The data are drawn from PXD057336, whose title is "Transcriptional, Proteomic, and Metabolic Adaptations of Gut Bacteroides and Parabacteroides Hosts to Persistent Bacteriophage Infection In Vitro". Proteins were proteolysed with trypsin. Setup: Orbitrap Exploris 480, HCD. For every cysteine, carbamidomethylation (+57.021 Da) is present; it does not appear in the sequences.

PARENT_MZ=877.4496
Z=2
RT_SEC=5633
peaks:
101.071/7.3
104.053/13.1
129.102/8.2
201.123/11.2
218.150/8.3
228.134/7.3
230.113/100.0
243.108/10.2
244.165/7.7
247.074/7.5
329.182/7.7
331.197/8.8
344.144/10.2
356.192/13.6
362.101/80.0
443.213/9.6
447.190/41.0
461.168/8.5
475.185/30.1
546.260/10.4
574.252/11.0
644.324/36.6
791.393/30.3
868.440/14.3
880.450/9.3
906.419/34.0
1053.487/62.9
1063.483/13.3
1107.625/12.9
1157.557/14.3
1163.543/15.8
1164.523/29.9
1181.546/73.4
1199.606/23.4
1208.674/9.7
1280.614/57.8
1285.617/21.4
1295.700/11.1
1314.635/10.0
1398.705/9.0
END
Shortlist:
1. QNLIQNYTELFQSR | 90%
Elemental formula: C77H120N22O25; Calculated monoisotopic mass: 1752.8795 Da; Bond coverage: 5 of 13; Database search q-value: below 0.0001; Measured neutral mass: 1752.885 Da; Residues whose order the peaks leave open: Q1-N2, N6-Y7, T8-R14
Peak labels: 880.450 y7, 1157.557 y9, 1285.617 y10, 1398.705 y11, 243.108 b2, 356.192 b3, 1199.606 b10-H2O, 101.071 a1, 868.440 p-H2O++
Likely co-fragmented peptide: MDDIVQFDFPTDSPK/2 at m/z 877.90, with 244.165 y2, 247.074 b2, 331.197 y3, 362.101 b3, 475.185 b4, 574.252 b5, 644.324 y6, 791.393 y7, 906.419 y8, 1053.487 y9, 1181.546 y10, 1280.614 y11